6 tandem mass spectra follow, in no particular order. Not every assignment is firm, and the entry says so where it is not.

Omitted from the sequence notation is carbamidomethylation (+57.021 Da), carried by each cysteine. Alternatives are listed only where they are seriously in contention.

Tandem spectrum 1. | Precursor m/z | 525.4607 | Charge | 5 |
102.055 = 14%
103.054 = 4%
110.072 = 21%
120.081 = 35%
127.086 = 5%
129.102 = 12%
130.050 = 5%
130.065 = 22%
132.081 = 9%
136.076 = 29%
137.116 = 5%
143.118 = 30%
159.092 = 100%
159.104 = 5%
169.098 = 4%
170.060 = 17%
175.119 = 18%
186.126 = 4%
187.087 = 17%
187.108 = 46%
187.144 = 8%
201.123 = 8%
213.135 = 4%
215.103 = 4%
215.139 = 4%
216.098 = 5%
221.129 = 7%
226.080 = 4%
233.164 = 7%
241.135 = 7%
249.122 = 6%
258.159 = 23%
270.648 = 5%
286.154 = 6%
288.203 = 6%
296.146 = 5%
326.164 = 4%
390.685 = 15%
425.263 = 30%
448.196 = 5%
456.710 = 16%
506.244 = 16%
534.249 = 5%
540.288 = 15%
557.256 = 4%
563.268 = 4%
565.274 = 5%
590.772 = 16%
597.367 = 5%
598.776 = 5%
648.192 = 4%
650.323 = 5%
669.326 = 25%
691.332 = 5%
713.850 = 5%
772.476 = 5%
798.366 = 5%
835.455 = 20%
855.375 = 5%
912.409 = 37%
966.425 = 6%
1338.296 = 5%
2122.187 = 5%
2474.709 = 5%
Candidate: GIWHN(deam)DNKTFLVWVNEEDHLR
Chance of being right: 0.50
Alternative assignments: GIWHNDN(deam)KTFLVWVNEEDHLR (prob. 0.50)
These differ only in where the modification sits.
Fragment annotation (best match): 102.06 -> Imm-E | 110.07 -> Imm-H | 120.08 -> Imm-F | 143.12 -> a2+ | 159.09 -> Imm-W | 175.12 -> y1+ | 213.14 -> y3++ | 221.13 -> int TF-CO | 249.12 -> int TF | 258.16 -> int VW-CO | 270.65 -> y4++ | 286.15 -> int VW | 288.20 -> y2+ | 326.16 -> y5-H2O++ | 390.69 -> y6-H2O++ | 425.26 -> y3+ | 448.20 -> y7-NH3++ | 456.71 -> y7++ | 506.24 -> y8++ | 534.25 -> b9++ | 540.29 -> y4+ | 590.77 -> y9-NH3++ | 598.78 -> b10-H2O++ | 669.33 -> y5+ | 713.85 -> b12++ | 798.37 -> y6+ | 912.41 -> y7+ | 966.43 -> b8+

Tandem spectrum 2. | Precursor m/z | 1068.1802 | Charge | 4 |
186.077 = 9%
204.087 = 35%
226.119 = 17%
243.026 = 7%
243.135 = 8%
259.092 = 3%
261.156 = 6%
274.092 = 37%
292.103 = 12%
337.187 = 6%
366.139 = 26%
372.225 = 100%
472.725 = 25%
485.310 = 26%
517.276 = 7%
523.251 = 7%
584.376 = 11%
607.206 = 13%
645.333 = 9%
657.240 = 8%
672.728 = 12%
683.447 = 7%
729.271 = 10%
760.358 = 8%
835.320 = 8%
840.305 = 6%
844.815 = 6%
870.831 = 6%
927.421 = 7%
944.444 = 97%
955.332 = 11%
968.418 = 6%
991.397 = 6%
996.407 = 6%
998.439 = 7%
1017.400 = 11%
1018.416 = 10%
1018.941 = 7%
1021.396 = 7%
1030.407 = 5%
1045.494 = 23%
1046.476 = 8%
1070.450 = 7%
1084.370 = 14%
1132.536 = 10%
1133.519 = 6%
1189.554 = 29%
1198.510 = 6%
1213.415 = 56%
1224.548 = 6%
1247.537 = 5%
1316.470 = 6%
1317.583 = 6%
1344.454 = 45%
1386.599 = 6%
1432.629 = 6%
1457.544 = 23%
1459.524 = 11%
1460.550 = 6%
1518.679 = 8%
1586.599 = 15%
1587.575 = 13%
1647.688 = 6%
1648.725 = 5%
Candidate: DLHDDDEDEEMLETADGESMNTEESNQGSTPSDQQQNK at M+1
Chance of being right: 0.80
Fragment annotation: 243.14 -> int LE | 259.09 -> int EE | 261.16 -> y2+ | 472.73 -> y8++ | 517.28 -> y4+ | 523.25 -> y9++ | 607.21 -> b10++ | 645.33 -> y5+ | 672.73 -> b11++ | 729.27 -> b12++ | 760.36 -> y6+ | 835.32 -> b14-H2O++ | 840.31 -> b7+ | 870.83 -> b15-H2O++ | 927.42 -> y8-NH3+ | 944.44 -> y8+ | 955.33 -> b8+ | 1045.49 -> y9+ | 1084.37 -> b9+ | 1132.54 -> y10+ | 1189.55 -> y11+ | 1198.51 -> y22++ | 1213.42 -> b10+ | 1344.45 -> b11+ | 1457.54 -> b12+ | 1518.68 -> y14+ | 1586.60 -> b13+

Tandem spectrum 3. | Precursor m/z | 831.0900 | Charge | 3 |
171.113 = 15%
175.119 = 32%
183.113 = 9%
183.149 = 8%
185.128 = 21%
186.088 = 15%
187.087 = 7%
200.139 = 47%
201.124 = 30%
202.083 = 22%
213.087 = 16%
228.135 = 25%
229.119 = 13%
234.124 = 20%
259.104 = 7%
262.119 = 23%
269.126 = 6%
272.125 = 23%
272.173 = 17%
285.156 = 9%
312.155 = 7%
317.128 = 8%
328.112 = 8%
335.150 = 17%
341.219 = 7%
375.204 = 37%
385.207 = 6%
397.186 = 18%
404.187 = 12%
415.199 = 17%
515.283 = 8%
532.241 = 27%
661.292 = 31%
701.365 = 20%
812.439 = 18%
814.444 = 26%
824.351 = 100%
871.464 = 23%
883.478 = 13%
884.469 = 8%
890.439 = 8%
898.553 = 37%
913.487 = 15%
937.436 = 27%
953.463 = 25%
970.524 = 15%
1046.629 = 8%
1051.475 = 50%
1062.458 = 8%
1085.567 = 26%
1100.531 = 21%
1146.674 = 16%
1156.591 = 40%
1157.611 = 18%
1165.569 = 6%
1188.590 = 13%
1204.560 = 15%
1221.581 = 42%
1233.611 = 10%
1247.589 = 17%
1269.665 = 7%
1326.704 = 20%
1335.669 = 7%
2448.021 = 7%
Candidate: KGSELWLGVDALGLNIYEQNDR at M+1
Chance of being right: 0.90
Matched intensity: 55%
Fragment annotation: 171.11 -> int LG | 175.12 -> y1+ | 185.13 -> int AL | 200.14 -> int LN-CO | 228.14 -> int LN | 272.13 -> int GVD | 285.16 -> int GLN | 341.22 -> int LNI | 385.21 -> int LGVD | 404.19 -> y3+ | 515.28 -> b5+ | 532.24 -> y4+ | 661.29 -> y5+ | 701.37 -> b6+ | 814.44 -> b7+ | 824.35 -> y6+ | 871.46 -> b8+ | 937.44 -> y7+ | 970.52 -> b9+ | 1051.48 -> y8+ | 1085.57 -> b10+ | 1156.59 -> b11+ | 1204.56 -> y10-NH3+ | 1221.58 -> y10+ | 1269.67 -> b12+ | 1326.70 -> b13+

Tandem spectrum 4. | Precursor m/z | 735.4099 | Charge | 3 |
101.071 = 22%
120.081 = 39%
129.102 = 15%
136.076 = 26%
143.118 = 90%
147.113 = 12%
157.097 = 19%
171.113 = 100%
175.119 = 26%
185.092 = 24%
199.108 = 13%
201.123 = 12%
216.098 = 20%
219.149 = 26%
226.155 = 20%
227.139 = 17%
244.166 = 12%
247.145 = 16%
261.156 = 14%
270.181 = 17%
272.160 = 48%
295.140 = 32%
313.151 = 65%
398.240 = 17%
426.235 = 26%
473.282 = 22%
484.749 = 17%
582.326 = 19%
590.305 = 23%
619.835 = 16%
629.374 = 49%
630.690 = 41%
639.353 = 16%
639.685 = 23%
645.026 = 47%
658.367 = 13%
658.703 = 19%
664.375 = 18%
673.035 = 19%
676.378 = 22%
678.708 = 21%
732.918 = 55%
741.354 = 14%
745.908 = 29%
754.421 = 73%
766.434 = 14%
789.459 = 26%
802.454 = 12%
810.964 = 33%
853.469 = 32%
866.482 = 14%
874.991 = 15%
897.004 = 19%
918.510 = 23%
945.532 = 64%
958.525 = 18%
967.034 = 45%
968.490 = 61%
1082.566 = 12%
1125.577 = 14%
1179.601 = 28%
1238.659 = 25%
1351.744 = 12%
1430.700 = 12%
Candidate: GLTPSQIGVILR(cit)DSHGVAQVR
Chance of being right: 0.99
Matched intensity: 59%
Fragment annotation: 101.07 -> Imm-Q | 129.10 -> int GV-CO | 143.12 -> a2+ | 157.10 -> int GV | 171.11 -> b2+ | 175.12 -> y1+ | 185.09 -> int PS | 199.11 -> int TP | 216.10 -> int SQ | 244.17 -> a3+ | 270.18 -> int IGV | 272.16 -> b3+ | 295.14 -> int PSQ-H2O | 313.15 -> int PSQ | 398.24 -> int QIGV | 426.24 -> int PSQI | 473.28 -> y4+ | 484.75 -> y9++ | 582.33 -> int PSQIGV | 619.84 -> y11++ | 629.37 -> y6+ | 645.03 -> y18+++ | 676.38 -> b13++ | 678.71 -> y19+++ | 745.91 -> y14-NH3++ | 766.43 -> y7+ | 802.45 -> y15-NH3++ | 810.96 -> y15++ | 874.99 -> y16++ | 918.51 -> y17++ | 958.53 -> y18-NH3++ | 967.03 -> y18++ | 968.49 -> y9+ | 1125.58 -> y10+ | 1238.66 -> y11+

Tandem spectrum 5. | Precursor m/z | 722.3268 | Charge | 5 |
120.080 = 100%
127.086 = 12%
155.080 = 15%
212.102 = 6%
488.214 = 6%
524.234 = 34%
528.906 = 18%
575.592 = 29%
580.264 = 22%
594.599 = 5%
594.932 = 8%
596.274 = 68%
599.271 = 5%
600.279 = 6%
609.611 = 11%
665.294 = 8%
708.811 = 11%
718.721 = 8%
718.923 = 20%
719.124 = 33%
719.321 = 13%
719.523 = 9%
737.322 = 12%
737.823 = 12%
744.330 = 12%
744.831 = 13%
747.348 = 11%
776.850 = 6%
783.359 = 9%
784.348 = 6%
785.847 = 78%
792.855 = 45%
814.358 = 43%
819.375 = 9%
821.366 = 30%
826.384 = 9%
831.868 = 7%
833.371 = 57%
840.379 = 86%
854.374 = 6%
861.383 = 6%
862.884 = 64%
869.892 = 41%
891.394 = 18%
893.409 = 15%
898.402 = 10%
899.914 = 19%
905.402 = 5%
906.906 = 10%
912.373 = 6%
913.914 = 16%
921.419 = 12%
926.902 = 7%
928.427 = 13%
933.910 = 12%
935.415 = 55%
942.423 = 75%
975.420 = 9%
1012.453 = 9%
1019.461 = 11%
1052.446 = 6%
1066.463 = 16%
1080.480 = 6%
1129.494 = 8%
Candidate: (ac)-SGRGGNFGFGDSRGGGGNFGPGPGSNFRGGSDGYGSGR
Chance of being right: 0.90
Matched intensity: 46%
Fragment annotation: 120.08 -> Imm-F | 127.09 -> int GP-CO | 155.08 -> int GP | 212.10 -> int GPG | 524.23 -> y16+++ | 575.59 -> y18+++ | 594.60 -> y19+++ | 594.93 -> y19+++ M+1 | 596.27 -> y6+ | 599.27 -> y12-H2O++ | 665.29 -> y13++ | 708.81 -> y14++ | 718.72 -> p-H2O^5 | 718.92 -> p-H2O^5 M+1 | 719.12 -> p-H2O^5 M+2 | 719.32 -> p-H2O^5 M+3 | 737.32 -> y15++ | 737.82 -> y15++ M+1 | 776.85 -> y16-H2O++ | 785.85 -> y16++ | 814.36 -> y17++ | 854.37 -> y18-NH3++ | 862.88 -> y18++ | 891.39 -> y19++ | 912.37 -> y10+

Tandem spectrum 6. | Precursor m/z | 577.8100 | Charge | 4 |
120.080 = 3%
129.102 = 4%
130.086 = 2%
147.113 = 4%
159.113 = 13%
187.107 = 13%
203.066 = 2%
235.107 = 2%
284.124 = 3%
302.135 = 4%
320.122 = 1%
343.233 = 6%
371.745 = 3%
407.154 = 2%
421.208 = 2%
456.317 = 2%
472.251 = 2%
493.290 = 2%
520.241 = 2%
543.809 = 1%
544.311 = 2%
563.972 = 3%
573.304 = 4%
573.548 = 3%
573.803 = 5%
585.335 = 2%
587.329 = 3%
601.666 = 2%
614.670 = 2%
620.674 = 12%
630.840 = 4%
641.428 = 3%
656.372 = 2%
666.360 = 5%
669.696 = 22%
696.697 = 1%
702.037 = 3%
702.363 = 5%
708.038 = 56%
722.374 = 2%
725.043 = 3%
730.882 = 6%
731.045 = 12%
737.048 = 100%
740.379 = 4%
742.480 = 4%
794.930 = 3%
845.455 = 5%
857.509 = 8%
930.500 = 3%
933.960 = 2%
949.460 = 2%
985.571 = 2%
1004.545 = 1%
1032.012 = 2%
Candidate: VSDFGLTKEASSTQDTGKLPVK
Chance of being right: 0.90
Matched intensity: 87%
Fragment annotation: 120.08 -> Imm-F | 129.10 -> y1-H2O+ | 130.09 -> y1-NH3+ | 147.11 -> y1+ | 159.11 -> a2+ | 187.11 -> b2+ | 203.07 -> int SD | 284.12 -> b3-H2O+ | 302.14 -> b3+ | 320.12 -> int DFG | 343.23 -> y3+ | 371.75 -> y7++ | 407.15 -> int SDFG | 456.32 -> y4+ | 493.29 -> y9++ | 543.81 -> y10++ | 544.31 -> y10++ M+1 | 563.97 -> y16+++ | 573.30 -> p-H2O++++ | 573.55 -> p-NH3++++ | 573.80 -> p-NH3++++ M+1 | 587.33 -> y11++ | 601.67 -> y17+++ | 620.67 -> y18+++ | 630.84 -> y12++ | 641.43 -> y6+ | 666.36 -> y13++ | 669.70 -> y19+++ | 708.04 -> y20+++ | 722.37 -> y14-NH3++ | 730.88 -> y14++ | 737.05 -> y21+++ | 742.48 -> y7+ | 794.93 -> y15++ | 845.46 -> y16++ | 857.51 -> y8+ | 930.50 -> y18++ | 985.57 -> y9+ | 1032.01 -> b20++

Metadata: The material is from Homo sapiens. Protein digestion was performed with trypsin. Precursor fragmentation: HCD.